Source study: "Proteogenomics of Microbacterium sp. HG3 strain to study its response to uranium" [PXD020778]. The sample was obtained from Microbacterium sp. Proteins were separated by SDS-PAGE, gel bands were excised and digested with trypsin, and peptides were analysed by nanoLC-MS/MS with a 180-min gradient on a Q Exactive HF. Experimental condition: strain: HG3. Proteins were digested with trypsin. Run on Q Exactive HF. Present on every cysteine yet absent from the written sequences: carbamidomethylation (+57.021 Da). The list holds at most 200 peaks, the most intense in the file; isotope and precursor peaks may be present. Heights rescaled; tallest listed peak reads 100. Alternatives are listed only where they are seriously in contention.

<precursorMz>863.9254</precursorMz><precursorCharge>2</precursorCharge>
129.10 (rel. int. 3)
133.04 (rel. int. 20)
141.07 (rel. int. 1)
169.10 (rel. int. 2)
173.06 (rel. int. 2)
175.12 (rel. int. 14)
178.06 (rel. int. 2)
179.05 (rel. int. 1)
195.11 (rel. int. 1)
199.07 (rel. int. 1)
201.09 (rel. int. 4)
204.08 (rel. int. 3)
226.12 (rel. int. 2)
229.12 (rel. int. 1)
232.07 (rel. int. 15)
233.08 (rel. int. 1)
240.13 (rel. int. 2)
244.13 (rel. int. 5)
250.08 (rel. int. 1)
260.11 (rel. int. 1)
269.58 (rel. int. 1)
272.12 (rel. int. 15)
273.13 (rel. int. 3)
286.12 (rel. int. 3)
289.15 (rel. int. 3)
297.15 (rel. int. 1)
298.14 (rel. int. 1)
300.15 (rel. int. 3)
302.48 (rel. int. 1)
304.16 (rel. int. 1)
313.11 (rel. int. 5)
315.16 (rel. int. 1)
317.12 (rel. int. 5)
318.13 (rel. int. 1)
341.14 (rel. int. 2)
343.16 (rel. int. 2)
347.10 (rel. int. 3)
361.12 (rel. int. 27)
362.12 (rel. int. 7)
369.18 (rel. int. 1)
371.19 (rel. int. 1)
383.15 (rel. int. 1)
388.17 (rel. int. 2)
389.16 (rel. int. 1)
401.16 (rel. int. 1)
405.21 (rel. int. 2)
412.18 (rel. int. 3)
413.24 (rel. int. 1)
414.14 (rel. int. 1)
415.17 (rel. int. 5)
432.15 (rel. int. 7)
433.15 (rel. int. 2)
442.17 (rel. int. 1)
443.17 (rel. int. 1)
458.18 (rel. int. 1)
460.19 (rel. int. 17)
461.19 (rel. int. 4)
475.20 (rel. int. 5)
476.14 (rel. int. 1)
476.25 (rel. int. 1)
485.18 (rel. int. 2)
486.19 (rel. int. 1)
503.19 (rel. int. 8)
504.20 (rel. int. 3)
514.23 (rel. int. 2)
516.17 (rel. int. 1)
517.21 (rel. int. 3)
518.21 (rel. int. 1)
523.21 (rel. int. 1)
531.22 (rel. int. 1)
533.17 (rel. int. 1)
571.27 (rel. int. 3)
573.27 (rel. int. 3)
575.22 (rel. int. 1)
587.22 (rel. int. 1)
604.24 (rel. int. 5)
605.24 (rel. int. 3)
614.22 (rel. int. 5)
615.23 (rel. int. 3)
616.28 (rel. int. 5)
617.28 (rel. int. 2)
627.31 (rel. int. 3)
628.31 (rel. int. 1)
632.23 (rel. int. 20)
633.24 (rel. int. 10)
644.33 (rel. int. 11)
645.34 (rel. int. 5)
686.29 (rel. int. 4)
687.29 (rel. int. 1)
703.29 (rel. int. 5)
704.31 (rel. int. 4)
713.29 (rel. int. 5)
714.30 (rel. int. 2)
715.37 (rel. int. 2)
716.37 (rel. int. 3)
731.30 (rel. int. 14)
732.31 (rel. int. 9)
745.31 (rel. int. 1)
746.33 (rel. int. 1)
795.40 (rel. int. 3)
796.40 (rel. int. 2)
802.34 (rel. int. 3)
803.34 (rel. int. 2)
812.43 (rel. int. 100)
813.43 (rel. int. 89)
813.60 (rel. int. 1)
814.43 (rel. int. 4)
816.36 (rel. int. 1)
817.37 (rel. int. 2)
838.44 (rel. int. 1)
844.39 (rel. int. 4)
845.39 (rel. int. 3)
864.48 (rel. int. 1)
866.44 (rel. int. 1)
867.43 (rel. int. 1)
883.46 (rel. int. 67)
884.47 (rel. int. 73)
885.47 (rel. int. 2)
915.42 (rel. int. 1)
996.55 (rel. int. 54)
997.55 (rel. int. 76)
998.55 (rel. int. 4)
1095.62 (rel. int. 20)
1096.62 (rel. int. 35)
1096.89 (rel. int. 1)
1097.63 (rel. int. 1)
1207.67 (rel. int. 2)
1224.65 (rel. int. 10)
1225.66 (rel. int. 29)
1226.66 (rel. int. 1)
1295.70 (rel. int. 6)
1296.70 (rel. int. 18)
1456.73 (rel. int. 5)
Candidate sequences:
#1 DGVCAEVIAPAPAATER: 99%
Modifications: only the fixed ones | Chemical formula: C72H119N21O26S | Calculated monoisotopic mass: 1725.8356 Da | Intensity explained: 72% | Backbone bonds with an ion: 14 of 16 | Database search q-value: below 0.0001
Labelled peaks:
* 133.04 = immonium C(cam)
* 169.10 = internal-AP
* 173.06 = b2
* 175.12 = y1
* 201.09 = internal-AE
* 204.08 = internal-CA-28
* 229.12 = internal-EV
* 232.07 = internal-CA
* 233.08 = internal-CA isotope
* 240.13 = internal-APA
* 244.13 = a3
* 260.11 = internal-VC
* 272.12 = b3
* 273.13 = b3 isotope
* 300.15 = internal-AEV
* 304.16 = y2
* 317.12 = internal-GVC
* 361.12 = internal-CAE
* 362.12 = internal-CAE isotope
* 388.17 = internal-GVCA
* 405.21 = y3
* 413.24 = internal-AEVI
* 414.14 = b4-18
* 432.15 = b4
* 433.15 = b4 isotope
* 460.19 = internal-VCAE
* 461.19 = internal-VCAE isotope
* 475.20 = a5
* 476.25 = y4
* 485.18 = b5-18
* 503.19 = b5
* 504.20 = b5 isotope
* 604.24 = a6
* 605.24 = a6 isotope
* 614.22 = b6-18
* 615.23 = b6-18 isotope
* 627.31 = y6-17
* 628.31 = y6-17 isotope
* 632.23 = b6
* 633.24 = b6 isotope
* 644.33 = y6
* 645.34 = y6 isotope
* 713.29 = b7-18
* 714.30 = b7-18 isotope
* 715.37 = y7
* 731.30 = b7
* 732.31 = b7 isotope
* 795.40 = y8-17
* 796.40 = y8-17 isotope
* 812.43 = y8
* 813.43 = y8 isotope
* 814.43 = y8 2nd isotope
* 844.39 = b8
* 845.39 = b8 isotope
* 866.44 = y9-17
* 867.43 = y9-17 isotope
* 883.46 = y9
* 884.47 = y9 isotope
* 885.47 = y9 2nd isotope
* 915.42 = b9
* 996.55 = y10
* 1095.62 = y11
* 1224.65 = y12
* 1295.70 = y13